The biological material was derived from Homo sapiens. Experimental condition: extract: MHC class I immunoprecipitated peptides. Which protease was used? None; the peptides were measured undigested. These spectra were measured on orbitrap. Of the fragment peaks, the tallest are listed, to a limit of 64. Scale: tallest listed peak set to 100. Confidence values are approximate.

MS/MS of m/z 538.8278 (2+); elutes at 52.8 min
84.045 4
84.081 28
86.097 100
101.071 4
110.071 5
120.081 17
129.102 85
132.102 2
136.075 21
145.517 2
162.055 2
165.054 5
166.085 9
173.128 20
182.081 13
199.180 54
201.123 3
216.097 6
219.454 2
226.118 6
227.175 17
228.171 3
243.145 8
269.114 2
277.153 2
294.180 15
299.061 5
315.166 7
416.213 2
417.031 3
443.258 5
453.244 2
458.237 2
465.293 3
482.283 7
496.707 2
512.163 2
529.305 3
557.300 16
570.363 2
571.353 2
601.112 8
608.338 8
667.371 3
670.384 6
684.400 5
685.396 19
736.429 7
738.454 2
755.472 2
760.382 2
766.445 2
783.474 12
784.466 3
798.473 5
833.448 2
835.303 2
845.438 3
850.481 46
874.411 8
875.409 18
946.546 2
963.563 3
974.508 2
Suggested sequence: LLNKTNVKF [very high]
PTMs: none; Chemical formula: C50H85N13O13; Mass error: +1.9 ppm; Bonds covered: 8 of 8; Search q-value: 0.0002; Neutral mass: 1075.641 Da
Marked peaks:
84.045 4 unassigned
84.081 28 Imm-K-NH3
86.097 100 Imm-L/I
101.071 4 unassigned
110.071 5 unassigned
120.081 17 Imm-F
129.102 85 unassigned
132.102 2 unassigned
136.075 21 unassigned
145.517 2 unassigned
162.055 2 unassigned
165.054 5 unassigned
166.085 9 y_1
173.128 20 unassigned
182.081 13 unassigned
199.180 54 a_2
201.123 3 unassigned
216.097 6 internal-TN
219.454 2 unassigned
226.118 6 unassigned
227.175 17 b_2
228.171 3 internal-VK
243.145 8 internal-NK
269.114 2 unassigned
277.153 2 y_2-NH3
294.180 15 y_2
299.061 5 unassigned
315.166 7 internal-TNV
416.213 2 unassigned
417.031 3 unassigned
443.258 5 internal-KTNV
453.244 2 unassigned
458.237 2 internal-NKTN
465.293 3 unassigned
482.283 7 y_8++
496.707 2 unassigned
512.163 2 unassigned
529.305 3 unassigned
557.300 16 unassigned
570.363 2 b_5
571.353 2 unassigned
601.112 8 unassigned
608.338 8 y_5
667.371 3 b_6-NH3
670.384 6 unassigned
684.400 5 b_6
685.396 19 unassigned
736.429 7 y_6
738.454 2 unassigned
755.472 2 a_7
760.382 2 unassigned
766.445 2 b_7-NH3
783.474 12 b_7
784.466 3 unassigned
798.473 5 unassigned
833.448 2 y_7-NH3
835.303 2 unassigned
845.438 3 unassigned
850.481 46 y_7
874.411 8 unassigned
875.409 18 unassigned
946.546 2 y_8-NH3
963.563 3 y_8
974.508 2 unassigned